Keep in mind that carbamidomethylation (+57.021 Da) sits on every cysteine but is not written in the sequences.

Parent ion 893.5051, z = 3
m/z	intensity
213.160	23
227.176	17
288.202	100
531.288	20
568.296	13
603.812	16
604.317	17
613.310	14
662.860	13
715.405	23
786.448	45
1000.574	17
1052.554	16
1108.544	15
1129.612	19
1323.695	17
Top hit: IAGSLHMTIQTAVLIETLAALGADIR
Reliability: 90%
Alternative assignments: none found
Modified residues: none
Monoisotopic mass: 2677.4837 Da
Backbone bonds with an ion: 8 of 25
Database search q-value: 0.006
Residues the ladder does not order: I1-Q10, T11-V13, T17-L18, A20-L21, G22-D24, I25-R26
Identified fragments:
  213.160 VL internal
  227.176 LI internal
  288.202 y2
  531.288 y5
  568.296 b11-18^2+
  603.812 b12-18^2+
  604.317 b12-17^2+
  715.405 y7
  786.448 y8
  1000.574 y10
  1052.554 b10
  1129.612 y11
  1323.695 b13

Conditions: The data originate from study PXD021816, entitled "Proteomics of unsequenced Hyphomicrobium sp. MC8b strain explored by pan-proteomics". The sample under study is from Hyphomicrobium sp. MC8b. Enzyme: trypsin. Instrument = Q Exactive HF.